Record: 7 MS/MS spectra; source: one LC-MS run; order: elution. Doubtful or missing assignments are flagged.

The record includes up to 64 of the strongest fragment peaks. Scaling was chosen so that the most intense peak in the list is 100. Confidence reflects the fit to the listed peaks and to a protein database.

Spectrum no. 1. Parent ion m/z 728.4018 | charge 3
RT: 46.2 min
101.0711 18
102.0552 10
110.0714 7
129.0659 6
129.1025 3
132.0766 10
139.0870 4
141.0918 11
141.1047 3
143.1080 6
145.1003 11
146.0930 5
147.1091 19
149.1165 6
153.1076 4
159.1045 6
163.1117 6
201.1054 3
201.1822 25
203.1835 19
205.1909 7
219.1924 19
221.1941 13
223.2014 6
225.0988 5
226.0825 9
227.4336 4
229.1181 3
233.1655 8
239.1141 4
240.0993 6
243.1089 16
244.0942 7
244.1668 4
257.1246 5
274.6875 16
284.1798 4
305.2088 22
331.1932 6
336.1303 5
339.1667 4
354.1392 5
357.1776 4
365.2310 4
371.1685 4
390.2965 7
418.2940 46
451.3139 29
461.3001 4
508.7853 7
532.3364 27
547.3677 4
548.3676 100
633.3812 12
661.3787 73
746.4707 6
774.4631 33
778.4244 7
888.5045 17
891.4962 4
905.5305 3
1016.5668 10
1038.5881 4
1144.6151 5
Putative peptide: (itraq8)-INEINQQFLDDPK(itraq8) isolated at M+1
Estimated probability: 0.99
PTMs: an iTRAQ 8-plex tag on the N-terminus and an iTRAQ 8-plex tag on K13
Explained peaks:
101.0711 18 [immonium Q]
102.0552 10 [immonium E]
110.0714 7 [none]
129.0659 6 [none]
129.1025 3 [none]
132.0766 10 [none]
139.0870 4 [none]
141.0918 11 [none]
141.1047 3 [none]
143.1080 6 [none]
145.1003 11 [none]
146.0930 5 [none]
147.1091 19 [none]
149.1165 6 [none]
153.1076 4 [none]
159.1045 6 [none]
163.1117 6 [none]
201.1054 3 [none]
201.1822 25 [none]
203.1835 19 [none]
205.1909 7 [none]
219.1924 19 [none]
221.1941 13 [none]
223.2014 6 [none]
225.0988 5 [none]
226.0825 9 [none]
227.4336 4 [none]
229.1181 3 [int. LD]
233.1655 8 [none]
239.1141 4 [none]
240.0993 6 [none]
243.1089 16 [int. NQ]
244.0942 7 [none]
244.1668 4 [none]
257.1246 5 [int. QQ]
274.6875 16 [y2++]
284.1798 4 [none]
305.2088 22 [whole tag]
331.1932 6 [none]
336.1303 5 [none]
339.1667 4 [int. NEI-H2O]
354.1392 5 [none]
357.1776 4 [int. NEI]
365.2310 4 [none]
371.1685 4 [none]
390.2965 7 [a1]
418.2940 46 [b1]
451.3139 29 [y1]
461.3001 4 [none]
508.7853 7 [none]
532.3364 27 [b2]
547.3677 4 [none]
548.3676 100 [y2]
633.3812 12 [a3]
661.3787 73 [b3]
746.4707 6 [a4]
774.4631 33 [b4]
778.4244 7 [y4]
888.5045 17 [b5]
891.4962 4 [y5]
905.5305 3 [none]
1016.5668 10 [b6]
1038.5881 4 [none]
1144.6151 5 [b7]

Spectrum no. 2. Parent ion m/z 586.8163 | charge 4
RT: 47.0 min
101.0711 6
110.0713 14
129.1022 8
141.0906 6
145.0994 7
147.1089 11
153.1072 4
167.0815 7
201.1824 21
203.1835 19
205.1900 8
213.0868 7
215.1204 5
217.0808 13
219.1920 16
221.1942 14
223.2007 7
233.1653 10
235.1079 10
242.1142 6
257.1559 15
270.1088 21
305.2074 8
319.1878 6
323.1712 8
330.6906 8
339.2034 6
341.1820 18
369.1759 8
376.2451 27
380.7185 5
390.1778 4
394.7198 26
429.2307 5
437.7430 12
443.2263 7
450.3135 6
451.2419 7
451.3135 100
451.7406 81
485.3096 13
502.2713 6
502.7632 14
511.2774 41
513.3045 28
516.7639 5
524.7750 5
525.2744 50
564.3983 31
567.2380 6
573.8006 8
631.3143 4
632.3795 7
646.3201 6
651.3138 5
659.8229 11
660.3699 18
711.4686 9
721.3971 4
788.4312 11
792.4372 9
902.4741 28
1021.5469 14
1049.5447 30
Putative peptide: (itraq8)-AHFQNFPN(deam)GVTDFIK(itraq8)
Estimated probability: 0.90
PTMs: an iTRAQ 8-plex tag on the N-terminus, deamidation on N8 and an iTRAQ 8-plex tag on K15
Explained peaks:
101.0711 6 [immonium Q]
110.0713 14 [immonium H]
129.1022 8 [none]
141.0906 6 [none]
145.0994 7 [none]
147.1089 11 [none]
153.1072 4 [none]
167.0815 7 [none]
201.1824 21 [none]
203.1835 19 [none]
205.1900 8 [none]
213.0868 7 [int. PN(deam)]
215.1204 5 [none]
217.0808 13 [int. TD]
219.1920 16 [none]
221.1942 14 [none]
223.2007 7 [none]
233.1653 10 [none]
235.1079 10 [none]
242.1142 6 [none]
257.1559 15 [b2++]
270.1088 21 [int. PN(deam)G]
305.2074 8 [none]
319.1878 6 [none]
323.1712 8 [none]
330.6906 8 [b3++]
339.2034 6 [none]
341.1820 18 [none]
369.1759 8 [int. PN(deam)GV]
376.2451 27 [b1]
380.7185 5 [none]
390.1778 4 [int. FQN]
394.7198 26 [b4++]
429.2307 5 [none]
437.7430 12 [none]
443.2263 7 [b5-NH3++]
450.3135 6 [none]
451.2419 7 [none]
451.3135 100 [y1]
451.7406 81 [b5++]
485.3096 13 [a2]
502.2713 6 [none]
502.7632 14 [none]
511.2774 41 [none]
513.3045 28 [b2]
516.7639 5 [b6-NH3++]
524.7750 5 [none]
525.2744 50 [b6++]
564.3983 31 [y2]
567.2380 6 [none]
573.8006 8 [b7++]
631.3143 4 [b8++]
632.3795 7 [a3]
646.3201 6 [none]
651.3138 5 [b9-NH3++]
659.8229 11 [b9++]
660.3699 18 [b3]
711.4686 9 [y3]
721.3971 4 [none]
788.4312 11 [b4]
792.4372 9 [none]
902.4741 28 [b5]
1021.5469 14 [a6]
1049.5447 30 [b6]

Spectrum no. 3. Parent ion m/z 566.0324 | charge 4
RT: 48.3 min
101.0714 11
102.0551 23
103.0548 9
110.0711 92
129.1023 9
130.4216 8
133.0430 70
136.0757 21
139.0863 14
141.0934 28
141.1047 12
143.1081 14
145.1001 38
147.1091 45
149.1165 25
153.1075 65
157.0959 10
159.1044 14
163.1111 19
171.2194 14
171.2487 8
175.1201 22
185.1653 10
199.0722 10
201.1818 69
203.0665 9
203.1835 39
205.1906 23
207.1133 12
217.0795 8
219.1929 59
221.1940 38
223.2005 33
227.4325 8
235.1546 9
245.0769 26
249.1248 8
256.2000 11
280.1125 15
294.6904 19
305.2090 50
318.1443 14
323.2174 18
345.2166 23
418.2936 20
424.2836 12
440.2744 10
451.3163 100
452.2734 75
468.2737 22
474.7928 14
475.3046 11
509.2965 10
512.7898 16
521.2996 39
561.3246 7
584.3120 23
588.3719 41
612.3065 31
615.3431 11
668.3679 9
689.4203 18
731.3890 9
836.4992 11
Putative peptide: (itraq8)-FC(cam)FSN(deam)EFSTFTHK(itraq8)
Estimated probability: 0.85
Other possibilities: (itraq8)-FC(cam)FSNEFSTFTHK(itraq8) isolated at M+1, 0.05
A deamidated peptide is hard to tell from a heavier isotope of the unmodified one.
PTMs: an iTRAQ 8-plex tag on the N-terminus, carbamidomethylation on C2, deamidation on N5 and an iTRAQ 8-plex tag on K13
Explained peaks, assuming the first:
101.0714 11 [none]
102.0551 23 [immonium E]
103.0548 9 [none]
110.0711 92 [immonium H]
129.1023 9 [none]
130.4216 8 [none]
133.0430 70 [immonium C(cam)]
136.0757 21 [none]
139.0863 14 [none]
141.0934 28 [none]
141.1047 12 [none]
143.1081 14 [none]
145.1001 38 [none]
147.1091 45 [none]
149.1165 25 [none]
153.1075 65 [none]
157.0959 10 [none]
159.1044 14 [none]
163.1111 19 [none]
171.2194 14 [none]
171.2487 8 [none]
175.1201 22 [none]
185.1653 10 [none]
199.0722 10 [none]
201.1818 69 [none]
203.0665 9 [none]
203.1835 39 [none]
205.1906 23 [none]
207.1133 12 [none]
217.0795 8 [none]
219.1929 59 [none]
221.1940 38 [none]
223.2005 33 [none]
227.4325 8 [none]
235.1546 9 [none]
245.0769 26 [none]
249.1248 8 [none]
256.2000 11 [none]
280.1125 15 [none]
294.6904 19 [y2++]
305.2090 50 [whole tag]
318.1443 14 [none]
323.2174 18 [none]
345.2166 23 [y3++]
418.2936 20 [none]
424.2836 12 [a1]
440.2744 10 [none]
451.3163 100 [y1]
452.2734 75 [b1]
468.2737 22 [none]
474.7928 14 [none]
475.3046 11 [none]
509.2965 10 [none]
512.7898 16 [y6++]
521.2996 39 [none]
561.3246 7 [none]
584.3120 23 [a2]
588.3719 41 [y2]
612.3065 31 [b2]
615.3431 11 [none]
668.3679 9 [none]
689.4203 18 [y3]
731.3890 9 [a3]
836.4992 11 [y4]

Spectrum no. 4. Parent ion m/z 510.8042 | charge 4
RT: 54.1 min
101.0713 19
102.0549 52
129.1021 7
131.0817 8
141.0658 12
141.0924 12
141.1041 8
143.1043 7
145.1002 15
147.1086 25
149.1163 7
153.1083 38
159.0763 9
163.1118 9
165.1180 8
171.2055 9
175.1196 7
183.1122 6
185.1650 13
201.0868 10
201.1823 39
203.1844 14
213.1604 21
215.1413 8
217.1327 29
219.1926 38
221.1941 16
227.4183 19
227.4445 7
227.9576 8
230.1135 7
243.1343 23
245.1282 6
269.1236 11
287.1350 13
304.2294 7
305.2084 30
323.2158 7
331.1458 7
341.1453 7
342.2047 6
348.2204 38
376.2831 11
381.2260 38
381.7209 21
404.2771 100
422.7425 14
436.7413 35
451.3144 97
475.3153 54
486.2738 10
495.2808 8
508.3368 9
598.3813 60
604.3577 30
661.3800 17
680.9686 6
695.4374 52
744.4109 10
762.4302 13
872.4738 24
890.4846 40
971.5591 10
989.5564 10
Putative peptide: (itraq8)-VAEGTQVLELPFK(itraq8) isolated at M+1
Estimated probability: 0.99
PTMs: an iTRAQ 8-plex tag on the N-terminus and an iTRAQ 8-plex tag on K13; Protein's organism: Capra hircus
Explained peaks:
101.0713 19 [immonium Q]
102.0549 52 [immonium E]
129.1021 7 [none]
131.0817 8 [int. GT-CO]
141.0658 12 [int. GT-H2O]
141.0924 12 [none]
141.1041 8 [none]
143.1043 7 [none]
145.1002 15 [none]
147.1086 25 [none]
149.1163 7 [none]
153.1083 38 [none]
159.0763 9 [int. GT]
163.1118 9 [none]
165.1180 8 [none]
171.2055 9 [none]
175.1196 7 [none]
183.1122 6 [none]
185.1650 13 [int. VL-CO]
201.0868 10 [int. AE]
201.1823 39 [none]
203.1844 14 [none]
213.1604 21 [int. VL]
215.1413 8 [none]
217.1327 29 [int. PF-CO]
219.1926 38 [none]
221.1941 16 [none]
227.4183 19 [none]
227.4445 7 [none]
227.9576 8 [none]
230.1135 7 [int. TQ]
243.1343 23 [int. LE]
245.1282 6 [int. PF]
269.1236 11 [int. GTQ-H2O]
287.1350 13 [int. GTQ]
304.2294 7 [none]
305.2084 30 [whole tag]
323.2158 7 [none]
331.1458 7 [none]
341.1453 7 [none]
342.2047 6 [none]
348.2204 38 [y3++]
376.2831 11 [a1]
381.2260 38 [none]
381.7209 21 [none]
404.2771 100 [b1]
422.7425 14 [none]
436.7413 35 [none]
451.3144 97 [y1]
475.3153 54 [b2]
486.2738 10 [none]
495.2808 8 [none]
508.3368 9 [none]
598.3813 60 [y2]
604.3577 30 [b3]
661.3800 17 [b4]
680.9686 6 [none]
695.4374 52 [y3]
744.4109 10 [b5-H2O]
762.4302 13 [b5]
872.4738 24 [b6-H2O]
890.4846 40 [b6]
971.5591 10 [b7-H2O]
989.5564 10 [b7]

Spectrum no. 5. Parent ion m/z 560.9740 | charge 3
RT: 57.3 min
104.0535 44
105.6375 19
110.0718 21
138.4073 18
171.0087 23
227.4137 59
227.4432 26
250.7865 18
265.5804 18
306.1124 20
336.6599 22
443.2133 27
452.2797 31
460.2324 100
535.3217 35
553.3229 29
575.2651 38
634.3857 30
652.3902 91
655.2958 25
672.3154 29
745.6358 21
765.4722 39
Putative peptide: (itraq8)-FTVLLMPN(deam)GPMR
Estimated probability: 0.40
Other possibilities: something unlisted, 0.60
Explained peaks:
104.0535 44 [immonium M]
105.6375 19 [none]
110.0718 21 [none]
138.4073 18 [none]
171.0087 23 [none]
227.4137 59 [none]
227.4432 26 [none]
250.7865 18 [none]
265.5804 18 [none]
306.1124 20 [none]
336.6599 22 [y6++]
443.2133 27 [y4-NH3]
452.2797 31 [b1]
460.2324 100 [y4]
535.3217 35 [b2-H2O]
553.3229 29 [b2]
575.2651 38 [y5]
634.3857 30 [b3-H2O]
652.3902 91 [b3]
655.2958 25 [y6-NH3]
672.3154 29 [y6]
745.6358 21 [none]
765.4722 39 [b4]

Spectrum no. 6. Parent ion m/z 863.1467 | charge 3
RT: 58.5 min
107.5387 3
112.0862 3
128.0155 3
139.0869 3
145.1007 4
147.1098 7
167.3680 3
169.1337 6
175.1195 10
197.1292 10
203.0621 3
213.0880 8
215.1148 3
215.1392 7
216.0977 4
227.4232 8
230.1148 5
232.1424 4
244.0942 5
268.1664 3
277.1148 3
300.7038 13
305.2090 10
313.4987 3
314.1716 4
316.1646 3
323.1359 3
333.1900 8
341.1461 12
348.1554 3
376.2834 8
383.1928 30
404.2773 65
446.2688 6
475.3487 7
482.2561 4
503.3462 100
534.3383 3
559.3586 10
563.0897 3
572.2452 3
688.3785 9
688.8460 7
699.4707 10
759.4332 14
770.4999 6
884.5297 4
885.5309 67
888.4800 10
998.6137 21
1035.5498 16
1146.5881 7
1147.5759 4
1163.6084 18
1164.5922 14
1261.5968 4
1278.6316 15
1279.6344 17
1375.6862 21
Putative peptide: (itraq8)-VVPVADIITPN(deam)QFEAELLTGR
Estimated probability: 0.80
Other possibilities: (itraq8)-VVPVADIITPNQ(deam)FEAELLTGR, 0.10
Explained peaks, assuming the first:
107.5387 3 [none]
112.0862 3 [immonium R-NH3]
128.0155 3 [none]
139.0869 3 [none]
145.1007 4 [none]
147.1098 7 [none]
167.3680 3 [none]
169.1337 6 [int. VP-CO]
175.1195 10 [y1]
197.1292 10 [int. VP]
203.0621 3 [none]
213.0880 8 [int. PN(deam)]
215.1148 3 [y2-NH3]
215.1392 7 [int. IT]
216.0977 4 [int. N(deam)Q-CO]
227.4232 8 [none]
230.1148 5 [none]
232.1424 4 [y2]
244.0942 5 [int. N(deam)Q]
268.1664 3 [int. PVA]
277.1148 3 [none]
300.7038 13 [none]
305.2090 10 [none]
313.4987 3 [none]
314.1716 4 [int. AEL]
316.1646 3 [y3-NH3]
323.1359 3 [none]
333.1900 8 [y3]
341.1461 12 [int. PN(deam)Q]
348.1554 3 [int. FEA]
376.2834 8 [a1]
383.1928 30 [int. PVAD]
404.2773 65 [b1]
446.2688 6 [y4]
475.3487 7 [a2]
482.2561 4 [none]
503.3462 100 [b2]
534.3383 3 [none]
559.3586 10 [y5]
563.0897 3 [none]
572.2452 3 [none]
688.3785 9 [none]
688.8460 7 [none]
699.4707 10 [b4]
759.4332 14 [y7]
770.4999 6 [b5]
884.5297 4 [none]
885.5309 67 [b6]
888.4800 10 [y8]
998.6137 21 [b7]
1035.5498 16 [y9]
1146.5881 7 [y10-NH3]
1147.5759 4 [none]
1163.6084 18 [y10]
1164.5922 14 [none]
1261.5968 4 [y11-NH3]
1278.6316 15 [y11]
1279.6344 17 [y11 isotope]
1375.6862 21 [y12]

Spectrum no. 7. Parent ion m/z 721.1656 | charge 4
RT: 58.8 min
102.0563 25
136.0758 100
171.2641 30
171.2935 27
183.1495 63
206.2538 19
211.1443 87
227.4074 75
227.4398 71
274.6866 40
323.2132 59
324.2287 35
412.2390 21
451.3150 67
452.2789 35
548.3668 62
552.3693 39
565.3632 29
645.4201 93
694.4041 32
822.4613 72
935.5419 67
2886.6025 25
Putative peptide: (itraq8)-FLEAGIYEVPIIITDSGNPPK(itraq8)
Estimated probability: 0.90
PTMs: an iTRAQ 8-plex tag on the N-terminus and an iTRAQ 8-plex tag on K21
Explained peaks:
102.0563 25 [none]
136.0758 100 [immonium Y]
171.2641 30 [none]
171.2935 27 [none]
183.1495 63 [int. PI-CO]
206.2538 19 [none]
211.1443 87 [int. PI]
227.4074 75 [none]
227.4398 71 [none]
274.6866 40 [y2++]
323.2132 59 [y3++]
324.2287 35 [int. PII]
412.2390 21 [none]
451.3150 67 [y1]
452.2789 35 [b1]
548.3668 62 [y2]
552.3693 39 [none]
565.3632 29 [b2]
645.4201 93 [y3]
694.4041 32 [b3]
822.4613 72 [b5]
935.5419 67 [b6]
2886.6025 25 [none]

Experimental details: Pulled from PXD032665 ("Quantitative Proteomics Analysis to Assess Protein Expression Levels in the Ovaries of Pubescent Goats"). Source organism: Capra hircus. Conditions of this sample: strain: Anhui white goat; material: ovary; itraq mix: prepubertal and pubertal ovaries. Enzyme: trypsin. Note that the instrument was Q Exactive HF.